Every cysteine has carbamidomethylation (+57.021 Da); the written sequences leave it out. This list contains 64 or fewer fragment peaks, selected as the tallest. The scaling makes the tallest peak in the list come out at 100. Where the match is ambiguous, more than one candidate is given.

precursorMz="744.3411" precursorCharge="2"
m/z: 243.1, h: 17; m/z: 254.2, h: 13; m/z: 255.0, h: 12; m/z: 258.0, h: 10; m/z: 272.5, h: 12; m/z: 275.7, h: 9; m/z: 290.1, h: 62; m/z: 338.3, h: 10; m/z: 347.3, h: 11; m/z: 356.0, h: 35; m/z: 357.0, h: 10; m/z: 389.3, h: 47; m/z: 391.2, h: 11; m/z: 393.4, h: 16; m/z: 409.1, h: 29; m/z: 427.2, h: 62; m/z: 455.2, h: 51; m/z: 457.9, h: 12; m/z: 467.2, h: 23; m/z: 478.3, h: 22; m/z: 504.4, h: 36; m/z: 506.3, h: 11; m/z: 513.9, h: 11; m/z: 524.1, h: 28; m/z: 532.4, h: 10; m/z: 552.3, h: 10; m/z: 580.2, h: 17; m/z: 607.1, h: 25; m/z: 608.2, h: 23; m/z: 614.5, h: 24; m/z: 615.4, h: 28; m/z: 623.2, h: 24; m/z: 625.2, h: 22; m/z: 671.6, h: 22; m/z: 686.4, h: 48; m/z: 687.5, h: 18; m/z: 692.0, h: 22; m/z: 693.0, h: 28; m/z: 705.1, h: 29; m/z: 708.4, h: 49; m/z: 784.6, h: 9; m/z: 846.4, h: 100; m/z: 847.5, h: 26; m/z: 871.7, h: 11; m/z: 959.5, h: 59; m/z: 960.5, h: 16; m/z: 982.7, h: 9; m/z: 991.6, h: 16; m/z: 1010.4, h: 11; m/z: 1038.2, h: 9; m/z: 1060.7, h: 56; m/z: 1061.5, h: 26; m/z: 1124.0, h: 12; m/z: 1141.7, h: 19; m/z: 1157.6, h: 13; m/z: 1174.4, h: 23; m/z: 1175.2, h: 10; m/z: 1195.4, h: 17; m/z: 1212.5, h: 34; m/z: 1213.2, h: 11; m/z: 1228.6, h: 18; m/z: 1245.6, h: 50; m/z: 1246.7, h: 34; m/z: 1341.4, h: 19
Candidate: NQANTICAHMAEK, confident
Mods: only the fixed ones
Formula: C59H98N20O21S2
Calculated monoisotopic mass: 1486.6657 Da
Matched intensity: 38%
Taxon: Bacillus subtilis
Measured neutral mass: 1486.668 Da
Order taken from the database: N1-Q2, A3-N4, E12-K13
Peak identities: 243.1 [b2], 347.3 [y3], 478.3 [y4], 615.4 [y5], 625.2 [b6-NH3], 686.4 [y6], 846.4 [y7], 847.5 [y7 M+1], 959.5 [y8], 960.5 [y8 M+1], 1010.4 [b9], 1060.7 [y9], 1061.5 [y9 M+1], 1157.6 [y10-NH3], 1212.5 [b11], 1228.6 [y11-NH3], 1245.6 [y11], 1246.7 [y11 M+1]

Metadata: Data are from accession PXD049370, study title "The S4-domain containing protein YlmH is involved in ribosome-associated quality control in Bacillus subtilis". The sample analysed here came from Bacillus subtilis subsp. subtilis str. 168. Conditions of this sample: strain: 168; material: cells; medium: LB; extract: anti-FLAG affinity pull-down, in-gel tryptic digest. The proteins underwent trypsin digestion. Spectra from Q Exactive Plus. The fragment scans are low resolution (about ±0.5 m/z).